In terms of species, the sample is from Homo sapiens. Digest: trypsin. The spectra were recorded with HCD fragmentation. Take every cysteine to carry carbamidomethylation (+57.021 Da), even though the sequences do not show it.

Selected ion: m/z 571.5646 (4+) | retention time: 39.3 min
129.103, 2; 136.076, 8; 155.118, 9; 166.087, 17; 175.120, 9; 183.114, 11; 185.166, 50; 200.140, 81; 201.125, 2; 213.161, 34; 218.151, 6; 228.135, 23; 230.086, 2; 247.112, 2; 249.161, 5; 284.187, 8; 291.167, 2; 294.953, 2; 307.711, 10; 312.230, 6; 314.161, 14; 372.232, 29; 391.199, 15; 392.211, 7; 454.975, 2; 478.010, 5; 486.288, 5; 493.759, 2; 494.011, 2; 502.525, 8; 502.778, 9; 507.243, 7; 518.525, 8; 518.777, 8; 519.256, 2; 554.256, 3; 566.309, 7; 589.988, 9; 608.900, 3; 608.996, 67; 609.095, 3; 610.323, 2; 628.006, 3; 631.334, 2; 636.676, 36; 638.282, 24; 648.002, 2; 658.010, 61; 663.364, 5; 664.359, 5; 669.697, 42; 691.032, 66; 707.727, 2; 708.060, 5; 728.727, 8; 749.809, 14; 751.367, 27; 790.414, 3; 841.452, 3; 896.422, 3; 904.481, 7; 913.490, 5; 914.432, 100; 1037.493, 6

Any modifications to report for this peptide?
Yes, this peptide carries oxidation on M4.

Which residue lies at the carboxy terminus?
Arginine, symbol R.

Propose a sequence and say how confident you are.
VLVM[Oxidation]GATNRPQELDEAVLRR
Est. probability: 99%

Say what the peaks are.
  609.00 y16³⁺
  691.03 y18³⁺
  658.01 y17³⁺
  185.17 a2
  213.16 b2
  372.23 y6²⁺
  307.71 y5²⁺
  589.99 y15³⁺
  175.12 y1
  518.78 y18⁴⁺ M+1
  728.73 y19³⁺
  518.53 y18⁴⁺
  566.31 y14³⁺
  904.48 y16-NH3²⁺
  312.23 b3
  486.29 y8²⁺
  663.36 y11²⁺
  841.45 y7-NH3
  494.01 y17⁴⁺ M+1
  493.76 y17⁴⁺
  247.11 internal VM[Oxidation]